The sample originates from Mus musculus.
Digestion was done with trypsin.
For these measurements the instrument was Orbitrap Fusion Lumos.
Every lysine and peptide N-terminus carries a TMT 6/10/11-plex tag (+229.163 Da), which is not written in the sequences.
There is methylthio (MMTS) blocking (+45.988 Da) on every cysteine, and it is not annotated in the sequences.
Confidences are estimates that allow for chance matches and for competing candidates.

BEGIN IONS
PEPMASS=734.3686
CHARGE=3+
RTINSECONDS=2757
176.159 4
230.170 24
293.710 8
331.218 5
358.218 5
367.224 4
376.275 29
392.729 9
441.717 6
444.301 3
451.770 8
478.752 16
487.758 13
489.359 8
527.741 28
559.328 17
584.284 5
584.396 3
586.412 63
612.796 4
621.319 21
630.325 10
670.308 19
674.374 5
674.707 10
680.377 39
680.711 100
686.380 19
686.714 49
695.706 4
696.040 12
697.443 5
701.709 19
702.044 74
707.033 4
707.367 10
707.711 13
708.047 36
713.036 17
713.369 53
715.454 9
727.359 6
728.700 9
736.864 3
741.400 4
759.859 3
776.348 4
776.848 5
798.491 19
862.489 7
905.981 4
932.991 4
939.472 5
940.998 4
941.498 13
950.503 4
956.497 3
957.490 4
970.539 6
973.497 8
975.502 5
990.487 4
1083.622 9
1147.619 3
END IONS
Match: TLDRS[+79.9663]GDLGDM[+15.9949]EPLK
ID confidence: 0.99
Modified residues: phosphorylation on S5 and oxidation on M11 | Formula: C84[13C]8H156N21[15N]2O34PS | Precursor error: -0.6 ppm | Intensity explained: 41% | Bonds covered: 13 of 14 | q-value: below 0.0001 | Protein match: Catenin delta-1 (Ctnnd1, P30999) | Protein positions: 916-930 | Measured neutral mass: 2200.084 Da
Fragment annotation:
y3+ 586.41
y1+ 376.28
b7++ 527.74
tag ion 230.17
b10-H3PO4++ 621.32
y5-CH4SO+ 798.49
parent-H3PO4+++ 701.71
b10++ 670.31
parent-CH4SO+++ 713.04
b3+ 559.33
b7-H3PO4++ 478.75
y4+ 715.45
y8-CH4SO+ 1083.62
parent-NH3+++ 728.70
b5-H3PO4++ 392.73
y2+ 489.36
y3++ 293.71
y5+ 862.49
b5++ 441.72
y7-CH4SO+ 970.54
y4-H2O+ 697.44
b4++ 358.22
b8++ 584.28
b1+ 331.22
b9++ 612.80
y8+ 1147.62
b2+ 444.30
b7-H3PO4+ 956.50